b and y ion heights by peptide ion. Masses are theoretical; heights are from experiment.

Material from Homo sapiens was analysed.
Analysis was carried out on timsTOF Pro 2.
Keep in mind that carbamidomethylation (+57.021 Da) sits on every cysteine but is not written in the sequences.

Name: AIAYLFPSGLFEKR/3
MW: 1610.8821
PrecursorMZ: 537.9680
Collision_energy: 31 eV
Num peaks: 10
303.214 100 y2+
467.261 77 y8++
540.795 68 y9++
579.325 32 y4+
692.409 15 y5+
749.430 37 y6+
776.434 31 b7+
836.462 77 y7+
933.515 55 y8+
1193.668 32 y10+

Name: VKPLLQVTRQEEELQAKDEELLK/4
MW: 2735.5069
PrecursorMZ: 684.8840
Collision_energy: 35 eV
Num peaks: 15
373.281 100 y3+
440.287 25 b8++
502.324 28 y4+
537.295 17 y9++
631.366 25 y5+
646.888 60 b11++
746.393 18 y6+
874.488 25 y7+
945.525 8 y8+
1029.539 18 y17++
1073.584 41 y9+
1093.569 22 y18++
1150.111 21 y19++
1182.624 8 b20++
1315.710 9 y11+

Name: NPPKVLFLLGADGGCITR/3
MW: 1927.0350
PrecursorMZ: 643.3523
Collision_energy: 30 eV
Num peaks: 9
389.679 44 y7++
455.281 53 b8++
511.823 84 b9++
549.281 84 y4+
606.303 78 y5+
663.324 40 y6+
796.472 73 b7+
849.388 38 y8+
906.410 100 y9+

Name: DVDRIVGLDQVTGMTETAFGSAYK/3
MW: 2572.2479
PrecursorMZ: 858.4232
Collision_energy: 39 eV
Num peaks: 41
215.103 28 b2+
300.161 16 b5++
310.176 69 y2+
378.206 21 b7++
381.213 8 y3+
468.245 8 y4+
486.231 17 b4+
492.261 45 b9++
525.267 25 y5+
537.759 9 y10++
556.291 29 b10++
599.315 7 b5+
603.279 21 y11++
605.825 26 b11++
631.790 16 y12++
656.349 40 b12++
672.335 28 y6+
682.314 8 y13++
684.859 34 b13++
698.383 100 b6+
743.372 22 y7+
750.380 19 b14++
755.405 8 b7+
844.420 53 y8+
853.391 27 y16++
868.489 45 b8+
915.949 40 b17++
938.443 7 y18++
973.463 46 y9+
983.516 42 b9+
1044.520 7 y20++
1074.510 80 y10+
1111.574 61 b10+
1205.551 16 y11+
1210.643 18 b11+
1229.618 26 y23++
1262.572 40 y12+
1363.620 28 y13+
1368.712 25 b13+
1499.752 7 b14+
1600.800 7 b15+